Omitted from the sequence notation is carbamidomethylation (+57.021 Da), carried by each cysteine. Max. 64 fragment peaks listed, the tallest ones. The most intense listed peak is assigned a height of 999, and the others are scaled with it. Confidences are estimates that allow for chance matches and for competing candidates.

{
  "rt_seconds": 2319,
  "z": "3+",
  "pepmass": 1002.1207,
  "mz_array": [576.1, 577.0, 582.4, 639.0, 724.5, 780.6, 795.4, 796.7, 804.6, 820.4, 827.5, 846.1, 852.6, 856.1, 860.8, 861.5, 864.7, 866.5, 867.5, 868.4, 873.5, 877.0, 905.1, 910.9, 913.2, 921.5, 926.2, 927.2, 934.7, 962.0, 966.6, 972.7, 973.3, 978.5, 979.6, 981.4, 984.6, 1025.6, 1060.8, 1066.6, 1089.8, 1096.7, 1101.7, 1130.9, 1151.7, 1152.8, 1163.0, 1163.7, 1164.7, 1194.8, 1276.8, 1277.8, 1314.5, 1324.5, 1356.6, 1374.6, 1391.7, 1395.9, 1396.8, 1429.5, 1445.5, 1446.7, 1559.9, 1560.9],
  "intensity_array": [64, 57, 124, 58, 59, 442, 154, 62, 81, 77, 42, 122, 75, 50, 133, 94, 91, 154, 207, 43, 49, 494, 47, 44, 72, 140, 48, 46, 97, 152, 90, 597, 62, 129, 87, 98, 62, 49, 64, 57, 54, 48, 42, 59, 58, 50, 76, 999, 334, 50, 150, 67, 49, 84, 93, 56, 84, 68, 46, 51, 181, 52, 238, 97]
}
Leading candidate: SH[+15.9949]CIAEVENDE[+14.0157]MPADLPSLAADFVESK
Confidence: 15%
Close rivals: SHCIAEVENDE[+14.0157]M[+15.9949]PADLPSLAADFVESK [5%]
Too few site-determining ions to place the modification firmly.
Peak assignments (top candidate): 724.5 = y6; 795.4 = y7; 866.5 = y8; 1066.6 = y10; 1163.7 = y11; 582.4 = y11^2; 1276.8 = y12; 639.0 = y12^2; 1391.7 = y13; 1559.9 = y15; 780.6 = y15^2; 846.1 = y16^2; 1314.5 = b11; 1445.5 = b12; 921.5 = b16^2; 1164.7 = y11 13C; 1277.8 = y12 13C; 1446.7 = b12 13C; 1560.9 = y15 13C

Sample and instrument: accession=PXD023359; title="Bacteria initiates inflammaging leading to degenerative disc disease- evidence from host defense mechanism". The sample under study is from Homo sapiens. Experimental condition: clinical group: herniated disc. The proteins had been digested by trypsin. Precursors were fragmented using CID; instrument: LTQ Orbitrap Velos. The fragment scans are low resolution (about ±0.5 m/z).